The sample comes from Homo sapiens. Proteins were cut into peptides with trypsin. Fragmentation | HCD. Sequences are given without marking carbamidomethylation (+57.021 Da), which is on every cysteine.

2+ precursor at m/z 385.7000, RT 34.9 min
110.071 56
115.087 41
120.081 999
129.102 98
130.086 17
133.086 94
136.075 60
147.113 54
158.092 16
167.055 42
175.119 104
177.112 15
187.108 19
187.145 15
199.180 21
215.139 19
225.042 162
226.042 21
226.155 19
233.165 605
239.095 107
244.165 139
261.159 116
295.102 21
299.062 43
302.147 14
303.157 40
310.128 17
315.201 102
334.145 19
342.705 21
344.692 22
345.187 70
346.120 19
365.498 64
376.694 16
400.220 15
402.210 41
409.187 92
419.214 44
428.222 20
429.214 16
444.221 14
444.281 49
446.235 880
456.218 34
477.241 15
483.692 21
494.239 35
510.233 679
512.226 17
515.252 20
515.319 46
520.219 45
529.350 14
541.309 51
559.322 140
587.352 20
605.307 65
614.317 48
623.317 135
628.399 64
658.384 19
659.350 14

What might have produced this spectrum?
FLTSM[+15.9949]R
Est. probability: 90%

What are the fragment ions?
{"175.119": "y_1+ +R", "409.187": "y_3+ +SM[+15.9949]", "510.233": "y_4+ +T", "623.317": "y_5+ +L", "261.159": "b_2+ +FL", "158.092": "y_1-NH3+", "345.187": "y_3-CH4SO+", "446.235": "y_4-CH4SO+", "559.322": "y_5-CH4SO+", "605.307": "y_5-H2O+", "303.157": "y_5-H2O++", "233.165": "a_2+", "376.694": "prec-H2O++", "187.145": "LT-CO internal", "215.139": "LT internal", "120.081": "imm F"}